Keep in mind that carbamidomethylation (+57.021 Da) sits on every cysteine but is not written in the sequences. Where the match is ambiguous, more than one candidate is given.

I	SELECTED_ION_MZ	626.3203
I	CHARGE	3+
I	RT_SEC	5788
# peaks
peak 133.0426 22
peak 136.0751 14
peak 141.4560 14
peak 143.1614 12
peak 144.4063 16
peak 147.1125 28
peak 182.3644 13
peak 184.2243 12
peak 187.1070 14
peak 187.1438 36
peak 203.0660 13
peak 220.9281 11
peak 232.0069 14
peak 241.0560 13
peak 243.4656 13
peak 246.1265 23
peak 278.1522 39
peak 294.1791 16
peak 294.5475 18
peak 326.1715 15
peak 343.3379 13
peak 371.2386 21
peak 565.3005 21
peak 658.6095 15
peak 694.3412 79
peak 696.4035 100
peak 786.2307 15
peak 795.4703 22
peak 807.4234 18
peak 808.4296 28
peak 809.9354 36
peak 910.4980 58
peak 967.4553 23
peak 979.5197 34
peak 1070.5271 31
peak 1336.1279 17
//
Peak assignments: imm. C(cam) 133.0426, y1 147.1125, internal SV 187.1070, a2 187.1438, y2 278.1522, internal PLD 326.1715, b3 371.2386, y5 565.3005, y6 694.3412, b6 696.4035, b7 795.4703, y7 807.4234, b8 910.4980, y8 967.4553, b9 1070.5271
Sequences that fit:
  TIRPLDVDCIETSVMK, probability 99%
Monoisotopic mass: 1875.9434 Da | Mass error: -2.3 ppm | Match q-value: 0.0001 | Protein match: Pyruvate dehydrogenase E1 component subunit beta (PDHB, A0A671XX00) | Protein positions: 353-368 | Measured neutral mass: 1875.939 Da | Order not fixed by the main ion series: T1-R3, P4-D6, T12-V14

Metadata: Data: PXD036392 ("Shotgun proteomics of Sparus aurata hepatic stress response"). The sample was sourced from Sparus aurata. Sample details: material: liver; trial: net handling; time: 45 days. The digesting enzyme was trypsin. The experiment used Q Exactive as its mass spectrometer.